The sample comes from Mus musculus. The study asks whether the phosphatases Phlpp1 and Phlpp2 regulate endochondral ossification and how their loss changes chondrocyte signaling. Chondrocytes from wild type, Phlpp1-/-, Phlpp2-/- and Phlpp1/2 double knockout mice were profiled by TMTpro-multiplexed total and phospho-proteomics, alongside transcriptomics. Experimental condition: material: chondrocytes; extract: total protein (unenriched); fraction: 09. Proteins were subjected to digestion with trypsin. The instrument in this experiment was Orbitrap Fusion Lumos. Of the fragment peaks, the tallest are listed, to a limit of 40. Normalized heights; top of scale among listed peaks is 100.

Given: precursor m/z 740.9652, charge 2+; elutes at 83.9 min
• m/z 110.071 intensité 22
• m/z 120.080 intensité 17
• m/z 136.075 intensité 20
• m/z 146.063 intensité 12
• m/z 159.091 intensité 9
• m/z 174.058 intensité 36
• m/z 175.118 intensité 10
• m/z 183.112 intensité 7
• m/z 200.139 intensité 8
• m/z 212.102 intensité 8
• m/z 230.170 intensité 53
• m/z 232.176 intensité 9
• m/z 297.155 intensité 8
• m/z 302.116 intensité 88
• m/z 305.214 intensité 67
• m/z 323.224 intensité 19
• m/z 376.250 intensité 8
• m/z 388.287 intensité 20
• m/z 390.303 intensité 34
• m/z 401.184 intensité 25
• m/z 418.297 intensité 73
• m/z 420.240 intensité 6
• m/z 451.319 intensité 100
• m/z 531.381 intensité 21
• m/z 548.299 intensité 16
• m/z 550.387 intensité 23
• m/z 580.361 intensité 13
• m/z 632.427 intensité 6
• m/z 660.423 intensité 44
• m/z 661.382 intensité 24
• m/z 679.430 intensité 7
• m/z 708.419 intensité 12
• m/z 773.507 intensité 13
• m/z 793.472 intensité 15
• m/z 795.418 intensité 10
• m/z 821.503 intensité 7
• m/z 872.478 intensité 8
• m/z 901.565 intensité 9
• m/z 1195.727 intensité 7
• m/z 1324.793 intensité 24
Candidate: [TMTpro]-LIEIQEK[TMTpro] [probable]
Calculated mass: 1479.9158 Da | Matched intensity: 44% | Backbone bonds with an ion: 6 of 6 | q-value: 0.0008 | Measured neutral mass: 1479.916 Da
Peaks accounted for: y(1) at 451.319, y(2) at 580.361, y(3) at 708.419, y(4) at 821.503, b(1) at 418.297, b(2) at 531.381, b(3) at 660.423, b(4) at 773.507, b(5) at 901.565, a(1) at 390.303, a(3) at 632.427, whole tag at 305.214